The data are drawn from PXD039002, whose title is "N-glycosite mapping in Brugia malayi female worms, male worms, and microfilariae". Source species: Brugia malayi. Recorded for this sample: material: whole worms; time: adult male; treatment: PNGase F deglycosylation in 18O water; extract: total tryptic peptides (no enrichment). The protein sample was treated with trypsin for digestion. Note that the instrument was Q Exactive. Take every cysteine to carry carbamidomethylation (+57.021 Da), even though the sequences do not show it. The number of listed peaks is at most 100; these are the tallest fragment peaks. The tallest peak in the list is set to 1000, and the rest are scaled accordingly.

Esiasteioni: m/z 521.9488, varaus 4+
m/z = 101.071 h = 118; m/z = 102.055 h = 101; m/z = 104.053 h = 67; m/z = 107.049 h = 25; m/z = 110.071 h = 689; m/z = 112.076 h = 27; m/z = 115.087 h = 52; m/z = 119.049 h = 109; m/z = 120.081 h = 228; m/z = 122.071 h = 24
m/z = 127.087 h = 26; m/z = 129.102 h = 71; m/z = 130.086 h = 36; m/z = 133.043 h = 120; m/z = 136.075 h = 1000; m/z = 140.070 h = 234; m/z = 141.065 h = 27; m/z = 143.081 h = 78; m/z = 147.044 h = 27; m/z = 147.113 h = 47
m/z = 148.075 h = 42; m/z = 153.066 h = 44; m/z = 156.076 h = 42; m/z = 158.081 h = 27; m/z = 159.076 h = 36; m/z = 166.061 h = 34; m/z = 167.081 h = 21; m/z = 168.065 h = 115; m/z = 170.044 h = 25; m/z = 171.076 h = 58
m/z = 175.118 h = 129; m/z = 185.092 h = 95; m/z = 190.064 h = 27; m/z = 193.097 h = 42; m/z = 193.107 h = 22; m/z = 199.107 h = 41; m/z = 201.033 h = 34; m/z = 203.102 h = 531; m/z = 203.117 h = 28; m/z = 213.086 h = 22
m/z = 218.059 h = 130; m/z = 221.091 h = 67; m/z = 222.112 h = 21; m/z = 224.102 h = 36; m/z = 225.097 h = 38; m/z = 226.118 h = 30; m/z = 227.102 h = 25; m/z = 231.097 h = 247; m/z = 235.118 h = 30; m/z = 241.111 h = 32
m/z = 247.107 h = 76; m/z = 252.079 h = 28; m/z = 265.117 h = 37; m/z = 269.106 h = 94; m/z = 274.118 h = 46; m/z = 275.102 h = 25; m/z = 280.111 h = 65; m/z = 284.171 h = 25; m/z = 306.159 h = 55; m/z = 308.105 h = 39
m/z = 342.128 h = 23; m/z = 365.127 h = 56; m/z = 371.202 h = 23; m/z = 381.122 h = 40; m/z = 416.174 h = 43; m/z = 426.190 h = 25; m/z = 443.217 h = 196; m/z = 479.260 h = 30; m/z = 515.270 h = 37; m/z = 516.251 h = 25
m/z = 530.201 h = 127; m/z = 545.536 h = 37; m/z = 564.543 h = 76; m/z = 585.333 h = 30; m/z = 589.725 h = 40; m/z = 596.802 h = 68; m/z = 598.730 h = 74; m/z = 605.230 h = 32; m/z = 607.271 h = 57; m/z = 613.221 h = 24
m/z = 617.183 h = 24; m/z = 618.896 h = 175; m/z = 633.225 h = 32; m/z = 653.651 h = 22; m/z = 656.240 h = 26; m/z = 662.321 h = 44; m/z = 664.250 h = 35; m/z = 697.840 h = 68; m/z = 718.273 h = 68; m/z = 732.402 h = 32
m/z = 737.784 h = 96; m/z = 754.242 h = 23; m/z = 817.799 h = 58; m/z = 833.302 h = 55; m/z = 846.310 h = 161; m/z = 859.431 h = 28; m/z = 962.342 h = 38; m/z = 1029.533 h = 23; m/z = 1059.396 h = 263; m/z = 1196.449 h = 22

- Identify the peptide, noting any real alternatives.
  * TEYGCFMHPEDCDHMR - 99%

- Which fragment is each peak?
  175.118 -> y1+; 306.159 -> y2+; 443.217 -> y3+; 222.112 -> y3++; 718.273 -> y5+; 833.302 -> y6+; 962.342 -> y7+; 1059.396 -> y8+; 530.201 -> y8++; 1196.449 -> y9+; 598.730 -> y9++; 664.250 -> y10++; 737.784 -> y11++; 817.799 -> y12++; 545.536 -> y12+++; 846.310 -> y13++; 564.543 -> y13+++; 618.896 -> y14+++; 231.097 -> b2+; 426.190 -> y3-NH3+; 589.725 -> y9-H2O++; 213.086 -> b2-H2O+; 203.102 -> a2+; 190.064 -> GC-CO internal; 193.097 -> YG-CO internal; 199.107 -> PE-CO internal; 218.059 -> GC internal; 221.091 -> YG internal; 227.102 -> PE internal; 235.118 -> HP internal; 241.111 -> MH-CO internal; 269.106 -> MH internal; 280.111 -> CF-CO internal; 308.105 -> CF internal; 342.128 -> PED internal; 365.127 -> GCF internal; 381.122 -> YGC internal; 416.174 -> FMH internal; 617.183 -> PEDCD internal; 754.242 -> PEDCDH internal; 102.055 -> Imm-E; 104.053 -> Imm-M; 110.071 -> Imm-H; 120.081 -> Imm-F; 133.043 -> Imm-C(cam); 136.075 -> Imm-Y

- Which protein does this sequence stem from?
  Reticulocalbin-3 (Bma-calu-1, A0A4E9ETW3), residues 160 to 175.

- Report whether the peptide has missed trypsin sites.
  No site was missed.

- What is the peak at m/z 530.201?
  That peak, m/z 530.201, is y8++: the last 8 residues (PEDCDHMR), charge 2+.